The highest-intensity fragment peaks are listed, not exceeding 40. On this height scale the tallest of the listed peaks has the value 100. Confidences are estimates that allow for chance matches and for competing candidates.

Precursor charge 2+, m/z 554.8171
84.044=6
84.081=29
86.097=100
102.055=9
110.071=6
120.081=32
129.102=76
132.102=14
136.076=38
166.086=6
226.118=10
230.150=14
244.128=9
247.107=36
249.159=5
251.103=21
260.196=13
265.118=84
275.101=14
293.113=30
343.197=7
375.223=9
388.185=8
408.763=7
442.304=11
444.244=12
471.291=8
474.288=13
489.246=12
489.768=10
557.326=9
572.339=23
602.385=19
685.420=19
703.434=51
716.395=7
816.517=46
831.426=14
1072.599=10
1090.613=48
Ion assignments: {"132.102": "y1 +L", "260.196": "y2 +K", "375.223": "y3 +D", "474.288": "y4 +V", "602.385": "y5 +K", "703.434": "y6 +T", "816.517": "y7 +L", "408.763": "y7(2+)", "293.113": "b2 +EY", "685.420": "y6-18", "275.101": "b2-18", "388.185": "b3-18", "716.395": "b6-18", "831.426": "b7-18", "102.055": "a1", "265.118": "a2", "230.150": "int(TK)", "244.128": "int(DK)", "343.197": "int(KVD)", "442.304": "int(LTKV)", "444.244": "int(TKVD)", "471.291": "int(KVDK)", "84.044": "Imm-E-18", "84.081": "Imm-K-17", "86.097": "Imm-L/I", "136.076": "Imm-Y"}
Sequence: EYLTKVDKL
Certainty: 99%
PTMs: none
Calculated mass: 1107.6176 Da
Mass error: +1.9 ppm
Cleavages seen: 7 of 8
Protein match: Clathrin heavy chain 1 (CLTC, Q00610)
Protein positions: 1605-1613
Taxon: Homo sapiens
Precursor neutral mass: 1107.620 Da
Residues whose order the peaks leave open: E1-Y2

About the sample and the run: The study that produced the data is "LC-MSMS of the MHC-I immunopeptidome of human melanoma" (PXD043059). The sample material stems from Homo sapiens. The sample: extract: MHC class I immunoprecipitated peptides. No protease was added before measurement. The instrument was orbitrap.